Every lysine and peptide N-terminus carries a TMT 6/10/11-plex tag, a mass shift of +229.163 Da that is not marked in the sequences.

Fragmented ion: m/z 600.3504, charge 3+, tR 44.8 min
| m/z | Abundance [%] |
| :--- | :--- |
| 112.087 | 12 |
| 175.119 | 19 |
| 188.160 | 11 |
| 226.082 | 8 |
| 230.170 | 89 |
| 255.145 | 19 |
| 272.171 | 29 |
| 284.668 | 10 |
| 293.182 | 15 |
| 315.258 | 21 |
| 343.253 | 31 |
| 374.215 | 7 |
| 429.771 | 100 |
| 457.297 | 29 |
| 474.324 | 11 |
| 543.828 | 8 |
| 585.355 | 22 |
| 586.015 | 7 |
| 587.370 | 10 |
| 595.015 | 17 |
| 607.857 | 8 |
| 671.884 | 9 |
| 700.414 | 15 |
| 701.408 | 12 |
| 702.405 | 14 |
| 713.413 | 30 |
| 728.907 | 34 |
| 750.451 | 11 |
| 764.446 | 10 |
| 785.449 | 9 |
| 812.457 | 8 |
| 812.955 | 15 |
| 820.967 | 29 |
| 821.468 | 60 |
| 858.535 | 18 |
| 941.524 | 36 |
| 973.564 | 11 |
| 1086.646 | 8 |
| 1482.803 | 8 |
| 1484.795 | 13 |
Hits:
* INQQLDTKQPR	99%
Modifications: only the fixed ones
Chemical formula: C72[13C]8H137N21[15N]2O23
Mass error: -9.6 ppm
Explained intensity: 68%
Backbone bonds with an ion: 9 of 10
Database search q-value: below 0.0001
Order not shown by the fragments: T7-K8
Peak identities:
112.09	imm. R-NH3
175.12	y1
230.17	cleaved tag
255.15	y2-NH3
272.17	y2
315.26	a1
343.25	b1
429.77	y5^2
457.30	b2
543.83	y7^2
585.36	b3
587.37	internal TKQ
607.86	y8^2
671.88	y9^2
700.41	b8^2
713.41	b4
728.91	y10^2
764.45	b9^2
858.54	y5
941.52	b6
973.56	y6
1086.65	y7

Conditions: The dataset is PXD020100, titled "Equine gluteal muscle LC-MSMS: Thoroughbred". The sample derives from Equus caballus. Conditions of this sample: strain: Thoroughbred; material: gluteus medius muscle; mixed groups: 5 RER-susceptible and 5 control horses in one TMT11 multiplex. Peptides were generated by digestion with trypsin. What were the spectra measured on? Q Exactive HF.